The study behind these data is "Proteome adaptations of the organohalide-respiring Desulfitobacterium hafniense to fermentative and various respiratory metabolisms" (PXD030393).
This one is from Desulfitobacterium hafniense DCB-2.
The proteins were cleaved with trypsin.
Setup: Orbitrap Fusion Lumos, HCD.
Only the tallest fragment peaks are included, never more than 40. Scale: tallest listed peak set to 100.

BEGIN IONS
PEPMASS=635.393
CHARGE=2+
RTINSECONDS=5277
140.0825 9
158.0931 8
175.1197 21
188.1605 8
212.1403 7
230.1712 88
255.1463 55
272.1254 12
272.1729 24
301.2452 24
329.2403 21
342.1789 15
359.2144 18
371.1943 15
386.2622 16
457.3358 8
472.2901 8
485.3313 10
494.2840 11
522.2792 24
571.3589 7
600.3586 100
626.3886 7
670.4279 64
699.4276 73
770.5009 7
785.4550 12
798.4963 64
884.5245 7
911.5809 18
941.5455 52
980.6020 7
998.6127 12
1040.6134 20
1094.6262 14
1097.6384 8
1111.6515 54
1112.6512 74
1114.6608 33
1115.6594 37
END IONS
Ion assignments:
mz,ion
600.3586,b4
230.1712,intact tag
699.4276,b5
670.4279,y6
798.4963,b6
255.1463,y2-NH3
941.5455,y9
301.2452,a1
272.1729,y2
329.2403,b1
175.1197,y1
911.5809,b7
386.2622,b2
371.1943,int(GVDV)
342.1789,y3-NH3
785.4550,y7
998.6127,b8
272.1254,int(GVD)
485.3313,b3
472.2901,y4
158.0931,y1-NH3
457.3358,a3
571.3589,y5
980.6020,b8-H2O
626.3886,p-H2O^2+
884.5245,y8
770.5009,a6
Proposed peptide: [TMT6plex]-VGVDVVLSPR
Confidence: confident
Elemental formula: C54[13C]4H101N14[15N]O16
Calculated monoisotopic mass: 1268.7655 Da
Explained intensity: 70%
Protein match: Trk system potassium uptake protein TrkA (Dhaf_2907, B8FYK7)
Protein's organism: Desulfitobacterium hafniense